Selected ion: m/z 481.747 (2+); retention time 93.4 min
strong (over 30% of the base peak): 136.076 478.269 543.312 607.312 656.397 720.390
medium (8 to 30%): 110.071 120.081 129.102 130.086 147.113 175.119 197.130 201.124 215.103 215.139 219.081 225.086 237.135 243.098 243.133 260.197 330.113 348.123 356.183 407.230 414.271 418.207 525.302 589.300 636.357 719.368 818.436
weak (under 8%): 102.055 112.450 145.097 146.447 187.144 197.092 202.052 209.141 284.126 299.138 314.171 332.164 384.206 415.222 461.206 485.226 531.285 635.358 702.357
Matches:
1) [+27.9949]-DVLEAM[+15.9949]IK	85%
Modified residues: formylation on the N-terminus and oxidation on M6; Formula: C41H71N9O15S; Bonds covered: 6 of 7; Protein: Probable 2-methylcitrate dehydratase (PDH1, Q12428); Location: 171-178; Taxon: Saccharomyces cerevisiae
Labelled peaks:
m/z 102.055: imm. E
m/z 129.102: y1-H2O
m/z 130.086: y1-NH3
m/z 147.113: y1
m/z 215.103: a2
m/z 215.139: int. LE-CO
m/z 219.081: int. AM[+15.9949]
m/z 225.086: b2-H2O
m/z 243.098: b2
m/z 243.133: int. LE
m/z 260.197: y2
m/z 314.171: int. LEA
m/z 330.113: int. EAM[+15.9949]-H2O
m/z 332.164: int. AM[+15.9949]I
m/z 348.123: int. EAM[+15.9949]
m/z 356.183: b3
m/z 407.230: y3
m/z 414.271: y4-CH4SO
m/z 461.206: int. LEAM[+15.9949]
m/z 478.269: y4
m/z 485.226: b4
m/z 543.312: y5-CH4SO
m/z 589.300: y5-H2O
m/z 607.312: y5
m/z 656.397: y6-CH4SO
m/z 720.390: y6

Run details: Sample species: Saccharomyces cerevisiae. Experimental condition: material: mitochondria. The protease used was trypsin. The instrument used was Orbitrap Exploris 480.